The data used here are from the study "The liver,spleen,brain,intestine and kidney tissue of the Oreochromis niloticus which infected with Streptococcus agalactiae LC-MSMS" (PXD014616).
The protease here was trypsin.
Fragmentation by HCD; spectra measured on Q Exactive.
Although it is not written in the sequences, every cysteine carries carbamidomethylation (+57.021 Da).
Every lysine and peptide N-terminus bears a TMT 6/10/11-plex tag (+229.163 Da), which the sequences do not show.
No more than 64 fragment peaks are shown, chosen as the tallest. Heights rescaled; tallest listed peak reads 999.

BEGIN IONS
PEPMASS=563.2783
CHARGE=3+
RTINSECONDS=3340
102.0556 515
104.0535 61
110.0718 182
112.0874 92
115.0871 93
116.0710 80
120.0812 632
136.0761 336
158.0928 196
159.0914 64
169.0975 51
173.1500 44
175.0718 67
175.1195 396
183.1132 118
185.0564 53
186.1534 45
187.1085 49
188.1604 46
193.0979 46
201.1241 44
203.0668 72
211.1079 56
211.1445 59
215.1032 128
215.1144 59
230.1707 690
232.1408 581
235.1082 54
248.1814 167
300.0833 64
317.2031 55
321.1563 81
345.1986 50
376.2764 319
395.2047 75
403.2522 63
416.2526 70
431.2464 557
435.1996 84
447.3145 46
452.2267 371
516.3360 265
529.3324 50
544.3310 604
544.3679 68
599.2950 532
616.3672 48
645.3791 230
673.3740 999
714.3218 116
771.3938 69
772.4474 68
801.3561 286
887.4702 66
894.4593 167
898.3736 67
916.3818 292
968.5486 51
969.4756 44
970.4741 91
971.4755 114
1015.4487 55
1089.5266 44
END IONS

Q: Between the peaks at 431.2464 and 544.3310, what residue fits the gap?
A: The step is 113.0846; leucine or isoleucine (L/I) has residue mass 113.0841 and matches it.

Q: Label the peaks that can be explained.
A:
102.06 imm E
112.09 imm R-NH3
120.08 imm F
136.08 imm Y
158.09 y1-NH3
175.07 int. DS-CO
175.12 y1
185.06 int. DS-H2O
187.11 int. VD-CO
203.07 int. DS
215.10 int. VD
230.17 tag ion
317.20 b1
321.16 y2-NH3
395.20 y3
403.25 a3
431.25 b3
435.20 y4-NH3
452.23 y4
516.34 a4
544.33 b4
599.30 y5
645.38 a5
673.37 b5
714.32 y6
772.45 b6
801.36 y7
887.47 b7
898.37 y8-H2O
916.38 y8
1015.45 y9
1089.53 b9

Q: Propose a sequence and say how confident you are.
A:
- SGGLEVDSDFGGYR | 0.99

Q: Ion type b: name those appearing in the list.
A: b1, b3, b4, b5, b6, b7 and b9.